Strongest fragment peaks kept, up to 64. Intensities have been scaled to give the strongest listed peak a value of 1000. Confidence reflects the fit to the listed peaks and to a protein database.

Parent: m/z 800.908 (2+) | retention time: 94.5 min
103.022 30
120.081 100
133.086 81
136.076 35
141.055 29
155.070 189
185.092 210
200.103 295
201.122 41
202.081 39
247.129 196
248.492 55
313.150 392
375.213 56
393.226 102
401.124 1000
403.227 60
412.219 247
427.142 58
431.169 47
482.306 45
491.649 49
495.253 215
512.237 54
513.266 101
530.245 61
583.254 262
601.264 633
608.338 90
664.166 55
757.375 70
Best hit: (+42.01)-AAQVTLEDALSNVDL
Est. probability: 0.90
Molecular formula: C68H113N17O27
Calculated monoisotopic mass: 1599.7992 Da
Matched intensity: 31%
Backbone bonds with an ion: 5 of 14
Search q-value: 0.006
From protein: Cytoplasmic FMR1-interacting protein 1 (Cyfip1, Q7TMB8)
Taxon: Mus musculus
Neutral mass: 1599.801 Da
Residues whose order the peaks leave open: A1-A2, L6-V13, D14-L15
Fragment assignments: 185.09 [b2] | 247.13 [y2] | 313.15 [b3] | 412.22 [b4] | 495.25 [b5-H2O] | 513.27 [b5] | 530.25 [y5-NH3] | 608.34 [b6-H2O]

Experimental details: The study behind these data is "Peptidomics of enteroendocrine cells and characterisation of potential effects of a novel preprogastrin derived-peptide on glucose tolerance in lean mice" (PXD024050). Derived from Mus musculus. No protease step here; the peptides were measured undigested. MS used: Q Exactive.